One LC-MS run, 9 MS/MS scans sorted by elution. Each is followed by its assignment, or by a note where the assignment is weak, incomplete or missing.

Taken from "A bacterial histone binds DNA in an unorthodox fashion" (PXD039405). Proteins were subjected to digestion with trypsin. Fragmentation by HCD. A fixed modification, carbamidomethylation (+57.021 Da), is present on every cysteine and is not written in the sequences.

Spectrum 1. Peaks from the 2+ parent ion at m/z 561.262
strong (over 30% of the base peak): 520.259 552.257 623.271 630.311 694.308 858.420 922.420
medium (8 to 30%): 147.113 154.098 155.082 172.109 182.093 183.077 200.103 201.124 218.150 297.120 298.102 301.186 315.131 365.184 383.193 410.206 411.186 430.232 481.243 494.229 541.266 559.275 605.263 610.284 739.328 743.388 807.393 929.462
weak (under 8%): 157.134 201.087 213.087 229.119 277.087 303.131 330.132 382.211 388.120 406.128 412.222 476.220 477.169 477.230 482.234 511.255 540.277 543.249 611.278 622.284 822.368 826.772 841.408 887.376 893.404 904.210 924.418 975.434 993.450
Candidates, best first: none found

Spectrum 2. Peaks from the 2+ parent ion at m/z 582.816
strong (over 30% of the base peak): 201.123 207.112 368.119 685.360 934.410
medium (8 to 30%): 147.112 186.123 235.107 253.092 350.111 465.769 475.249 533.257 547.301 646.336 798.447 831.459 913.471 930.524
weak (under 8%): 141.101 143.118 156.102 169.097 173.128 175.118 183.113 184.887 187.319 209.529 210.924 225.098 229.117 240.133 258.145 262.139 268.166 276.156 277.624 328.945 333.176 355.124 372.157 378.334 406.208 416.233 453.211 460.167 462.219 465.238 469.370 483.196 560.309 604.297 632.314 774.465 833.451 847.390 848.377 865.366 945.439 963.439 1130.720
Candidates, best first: unknown

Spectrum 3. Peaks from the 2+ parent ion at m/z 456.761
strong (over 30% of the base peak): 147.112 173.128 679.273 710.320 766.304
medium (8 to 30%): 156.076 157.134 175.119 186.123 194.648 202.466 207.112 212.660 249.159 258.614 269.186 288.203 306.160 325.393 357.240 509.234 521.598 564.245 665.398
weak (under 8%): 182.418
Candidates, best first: no confident match

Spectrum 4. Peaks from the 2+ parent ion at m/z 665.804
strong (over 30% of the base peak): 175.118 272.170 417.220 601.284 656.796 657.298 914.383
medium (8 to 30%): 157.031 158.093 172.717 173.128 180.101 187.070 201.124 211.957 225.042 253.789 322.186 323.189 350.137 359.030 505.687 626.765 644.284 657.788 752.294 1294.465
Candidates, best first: unidentified

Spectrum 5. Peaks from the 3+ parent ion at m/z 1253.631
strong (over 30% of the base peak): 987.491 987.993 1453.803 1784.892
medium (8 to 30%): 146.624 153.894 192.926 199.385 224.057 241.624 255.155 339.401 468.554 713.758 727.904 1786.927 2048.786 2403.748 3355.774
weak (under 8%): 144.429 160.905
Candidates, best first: unknown

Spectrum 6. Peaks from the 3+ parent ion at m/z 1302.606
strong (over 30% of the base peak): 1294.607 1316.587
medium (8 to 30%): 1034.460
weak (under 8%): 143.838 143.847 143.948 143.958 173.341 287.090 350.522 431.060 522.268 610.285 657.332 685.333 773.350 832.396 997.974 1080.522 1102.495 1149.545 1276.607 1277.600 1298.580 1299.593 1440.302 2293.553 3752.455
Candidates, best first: no confident match

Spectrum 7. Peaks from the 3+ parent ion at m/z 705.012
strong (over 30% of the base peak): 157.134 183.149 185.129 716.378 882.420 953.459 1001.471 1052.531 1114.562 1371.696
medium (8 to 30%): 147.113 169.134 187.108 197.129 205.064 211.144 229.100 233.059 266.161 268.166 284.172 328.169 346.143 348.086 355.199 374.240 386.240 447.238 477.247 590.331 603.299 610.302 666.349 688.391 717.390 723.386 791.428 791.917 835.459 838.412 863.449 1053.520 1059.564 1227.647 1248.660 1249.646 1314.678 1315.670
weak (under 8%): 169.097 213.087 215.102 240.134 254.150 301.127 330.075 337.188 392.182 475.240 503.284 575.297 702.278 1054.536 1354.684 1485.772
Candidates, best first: unidentified

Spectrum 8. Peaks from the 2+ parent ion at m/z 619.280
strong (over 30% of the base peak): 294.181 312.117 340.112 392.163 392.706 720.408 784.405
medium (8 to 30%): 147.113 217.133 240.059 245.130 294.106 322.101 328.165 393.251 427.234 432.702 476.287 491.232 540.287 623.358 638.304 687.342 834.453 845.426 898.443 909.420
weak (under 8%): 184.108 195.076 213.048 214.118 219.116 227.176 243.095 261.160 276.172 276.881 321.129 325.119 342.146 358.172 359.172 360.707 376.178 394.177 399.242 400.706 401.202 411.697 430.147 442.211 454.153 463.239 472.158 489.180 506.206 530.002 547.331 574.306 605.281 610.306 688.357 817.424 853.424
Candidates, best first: unidentified

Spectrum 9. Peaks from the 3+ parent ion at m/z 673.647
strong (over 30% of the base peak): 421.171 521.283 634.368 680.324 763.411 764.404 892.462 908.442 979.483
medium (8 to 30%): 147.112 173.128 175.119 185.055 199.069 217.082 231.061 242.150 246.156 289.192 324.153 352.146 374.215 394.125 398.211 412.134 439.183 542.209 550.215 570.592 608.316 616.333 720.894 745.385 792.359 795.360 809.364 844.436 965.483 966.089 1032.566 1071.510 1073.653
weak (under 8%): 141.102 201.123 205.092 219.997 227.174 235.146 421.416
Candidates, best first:
1. DDESLIQFYVEM[Oxidation]LDSAK - very likely
Matched peaks:
m/z 908.442: y8
m/z 680.324: y6
m/z 231.061: b2
m/z 844.436: y8-CH4SO
m/z 809.364: y7
m/z 1071.510: y9
m/z 616.333: y6-CH4SO
m/z 792.359: y7-NH3
m/z 542.209: b5-H2O
m/z 147.112: y1
m/z 201.123: y2-NH3